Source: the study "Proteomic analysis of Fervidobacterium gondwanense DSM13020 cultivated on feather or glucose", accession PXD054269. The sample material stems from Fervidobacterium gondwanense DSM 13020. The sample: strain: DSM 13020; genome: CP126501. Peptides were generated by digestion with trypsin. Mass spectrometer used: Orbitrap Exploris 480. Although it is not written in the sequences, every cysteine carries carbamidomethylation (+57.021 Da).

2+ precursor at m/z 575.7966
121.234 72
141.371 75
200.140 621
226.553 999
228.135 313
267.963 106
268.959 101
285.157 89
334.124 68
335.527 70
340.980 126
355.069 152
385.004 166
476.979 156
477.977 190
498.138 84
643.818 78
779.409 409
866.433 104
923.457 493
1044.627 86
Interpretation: NLGSPTYTAAR
Posterior probability: 90%
Not ruled out: nothing close
Formula: C49H79N15O17; Mass error: +0.7 ppm; Species: Fervidobacterium gondwanense; Observed mass: 1149.579 Da; Stretches of unproven order: N1-L2, P5-R11
Fragment matches:
121.234 72 (none)
141.371 75 (none)
200.140 621 (a2)
226.553 999 (none)
228.135 313 (b2)
267.963 106 (none)
268.959 101 (none)
285.157 89 (b3)
334.124 68 (none)
335.527 70 (none)
340.980 126 (none)
355.069 152 (none)
385.004 166 (none)
476.979 156 (none)
477.977 190 (none)
498.138 84 (none)
643.818 78 (none)
779.409 409 (y7)
866.433 104 (y8)
923.457 493 (y9)
1044.627 86 (none)